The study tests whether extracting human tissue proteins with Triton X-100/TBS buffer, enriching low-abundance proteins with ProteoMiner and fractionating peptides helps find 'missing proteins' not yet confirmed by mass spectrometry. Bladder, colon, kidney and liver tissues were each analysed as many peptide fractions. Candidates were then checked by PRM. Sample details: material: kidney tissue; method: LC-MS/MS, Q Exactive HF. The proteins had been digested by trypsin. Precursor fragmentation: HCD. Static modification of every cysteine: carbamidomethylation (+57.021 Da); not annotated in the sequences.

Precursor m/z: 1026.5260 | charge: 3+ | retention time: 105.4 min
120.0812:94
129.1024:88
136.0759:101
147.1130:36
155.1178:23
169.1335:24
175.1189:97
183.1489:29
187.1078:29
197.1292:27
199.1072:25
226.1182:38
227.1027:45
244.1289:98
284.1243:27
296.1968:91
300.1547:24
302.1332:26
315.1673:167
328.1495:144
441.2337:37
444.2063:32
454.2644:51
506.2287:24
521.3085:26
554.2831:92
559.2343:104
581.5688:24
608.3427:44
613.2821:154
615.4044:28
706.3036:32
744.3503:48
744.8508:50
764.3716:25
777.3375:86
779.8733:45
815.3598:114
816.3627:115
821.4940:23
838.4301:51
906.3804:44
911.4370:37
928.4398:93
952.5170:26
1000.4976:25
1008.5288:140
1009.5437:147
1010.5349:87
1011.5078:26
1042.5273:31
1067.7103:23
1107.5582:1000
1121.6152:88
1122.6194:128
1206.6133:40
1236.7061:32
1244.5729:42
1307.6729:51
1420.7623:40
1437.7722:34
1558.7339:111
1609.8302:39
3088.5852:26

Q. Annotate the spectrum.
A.
m/z 120.0812: immonium F
m/z 169.1335: internal-VP-CO
m/z 175.1189: y_1
m/z 197.1292: internal-VP
m/z 226.1182: b_2-H2O
m/z 244.1289: b_2
m/z 296.1968: internal-VPV
m/z 315.1673: b_3
m/z 444.2063: b_4
m/z 454.2644: internal-PIKD
m/z 554.2831: y_9^2+
m/z 559.2343: b_5
m/z 706.3036: b_6
m/z 744.3503: b_13^2+
m/z 744.8508: b_13^2+ isotope
m/z 764.3716: y_6
m/z 777.3375: b_7
m/z 779.8733: b_14^2+
m/z 906.3804: b_8
m/z 911.4370: y_7
m/z 1107.5582: y_9
m/z 1206.6133: y_10
m/z 1244.5729: b_11
m/z 1307.6729: y_11
m/z 1420.7623: y_12
m/z 1558.7339: b_14

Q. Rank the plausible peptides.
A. {"[Carbamyl]-SLAEDFAEQPIKDAVITVPVFFNQAER": "99%"}

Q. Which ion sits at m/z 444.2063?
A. That peak, m/z 444.2063, is b_4: the first 4 residues (SLAE), charge 1+.

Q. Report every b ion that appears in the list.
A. b2, b3, b4, b5, b6, b7, b8, b11, b13 and b14.

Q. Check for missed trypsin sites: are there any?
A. Yes: after K12 (1 in all).

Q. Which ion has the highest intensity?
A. The identity of the m/z 1107.5582 peak is y_9: the last 9 residues (PVFFNQAER), charge 1+.